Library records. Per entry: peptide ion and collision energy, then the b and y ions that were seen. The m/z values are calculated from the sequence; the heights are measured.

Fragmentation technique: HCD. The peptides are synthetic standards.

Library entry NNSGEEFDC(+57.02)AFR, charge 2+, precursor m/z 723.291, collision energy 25
175.119	21	y1
229.093	100	b2
316.125	25	b3
322.187	20	y2
373.147	5	b4
393.224	15	y3
408.179	1	y6^2
502.189	11	b5
553.255	31	y4
565.732	2	y9^2
609.248	9	y10^2
631.232	7	b6
666.270	7	y11^2
668.282	54	y5
778.300	2	b7
815.350	69	y6
893.327	2	b8
944.393	66	y7
1073.436	22	y8
1130.457	83	y9
1217.489	81	y10

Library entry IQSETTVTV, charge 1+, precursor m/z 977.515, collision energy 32
219.134	15	y2
242.150	100	b2
318.202	3	y3
329.182	28	b3
458.225	22	b4
520.298	3	y5
559.272	9	b5
660.320	9	b6
759.388	6	b7
860.436	3	b8

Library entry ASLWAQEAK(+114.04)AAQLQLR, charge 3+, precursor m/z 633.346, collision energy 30
159.076	14	b2
175.119	14	y1
288.203	11	y2
416.262	28	y3
458.240	13	b4
521.312	17	y8^2
529.277	6	b5
529.346	44	y4
556.830	13	y9^2
621.352	9	y10^2
657.404	54	y5
685.381	14	y11^2
720.900	69	y12^2
728.441	74	y6
786.378	4	b7
799.478	100	y7
805.918	7	b14^2
813.939	52	y13^2
857.415	3	b8
870.481	9	y14^2
1041.616	26	y8
1112.653	23	y9
1241.696	19	y10
1369.755	3	y11

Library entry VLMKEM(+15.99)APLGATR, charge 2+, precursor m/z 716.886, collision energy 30
175.119	15	y1
213.160	48	b2
276.167	5	y2
344.200	7	b3
404.225	11	y4
472.295	4	b4
517.309	5	y5
545.290	63	y10^2
579.307	10	b11^2
601.338	14	b5
610.810	81	y11^2
614.362	54	y6
667.352	23	y12^2
685.399	100	y7
748.373	5	b6
819.410	7	b7
832.435	30	y8
961.477	59	y9
1089.572	23	y10
1157.606	8	b11
1220.613	16	y11

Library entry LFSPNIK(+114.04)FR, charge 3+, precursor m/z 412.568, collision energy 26
175.119	12	y1
261.160	23	b2
322.187	55	y2
339.208	4	y4^2
348.192	9	b3
396.230	3	y5^2
444.756	100	y6^2
488.272	35	y7^2
531.293	2	b8^2
559.287	10	b5
564.325	73	y3
672.372	2	b6
677.409	31	y4
791.452	30	y5
888.505	22	y6

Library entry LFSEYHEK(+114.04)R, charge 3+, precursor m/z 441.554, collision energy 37
175.119	27	y1
261.160	4	b2
342.183	79	y4^2
417.257	60	y2
423.714	26	y5^2
488.236	6	y6^2
531.752	22	y7^2
546.299	90	y3
605.286	6	y8^2
683.358	100	y4
846.422	60	y5
975.464	20	y6
1062.496	15	y7

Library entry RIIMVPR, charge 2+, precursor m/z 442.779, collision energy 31
175.119	72	y1
270.192	8	b2
272.172	29	y2
371.240	9	y3
383.277	15	b3
502.281	27	y4
514.317	47	b4
613.385	100	b5
615.365	79	y5
710.438	13	b6
728.449	91	y6

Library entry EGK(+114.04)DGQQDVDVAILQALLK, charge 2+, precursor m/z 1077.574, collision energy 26
147.113	5	y1
260.197	20	y2
373.281	22	y3
429.209	46	b3
444.318	37	y4
544.236	42	b4
572.377	44	y5
601.258	8	b5
685.461	86	y6
729.316	39	b6
735.347	12	b13^2
798.545	43	y7
855.918	9	b15^2
857.375	30	b7
869.582	84	y8
891.437	35	b16^2
947.979	33	b17^2
968.650	41	y9
972.402	27	b8
984.542	46	y17^2
1004.521	22	b18^2
1013.052	37	y18^2
1071.470	36	b9
1083.677	100	y10
1182.746	49	y11
1186.497	22	b10
1285.566	30	b11
1297.773	69	y12
1356.603	14	b12
1425.831	60	y13
1469.687	29	b13
1553.890	13	y14
1582.771	9	b14
1610.911	48	y15
1710.829	9	b15
1725.938	43	y16

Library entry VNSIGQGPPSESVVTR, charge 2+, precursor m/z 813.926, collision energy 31
175.119	11	y1
214.119	20	b2
276.167	9	y2
301.151	38	b3
375.235	10	y3
414.235	3	b4
437.735	2	y8^2
471.256	3	b5
474.303	3	y4
486.261	21	y9^2
514.772	4	y10^2
561.336	12	y5
599.315	4	b6
607.312	2	y12^2
656.336	5	b7
663.854	2	y13^2
690.378	4	y6
707.370	2	y14^2
777.410	5	y7
874.463	18	y8
971.516	80	y9
1028.537	100	y10
1156.596	16	y11
1213.617	75	y12
1326.701	7	y13
1413.733	4	y14

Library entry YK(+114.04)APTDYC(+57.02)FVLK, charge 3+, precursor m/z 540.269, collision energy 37
136.074	100	Y immonium
147.113	23	y1
239.126	1	b3^2
260.197	29	y2
287.653	2	b4^2
359.265	12	y3
406.208	15	b2
415.217	2	y6^2
477.246	37	b3
506.334	24	y4
571.781	1	y9^2
666.364	34	y5
675.346	3	b5
790.373	12	b6
829.428	14	y6
944.455	10	y7
953.436	3	b7
1045.502	2	y8
1142.555	2	y9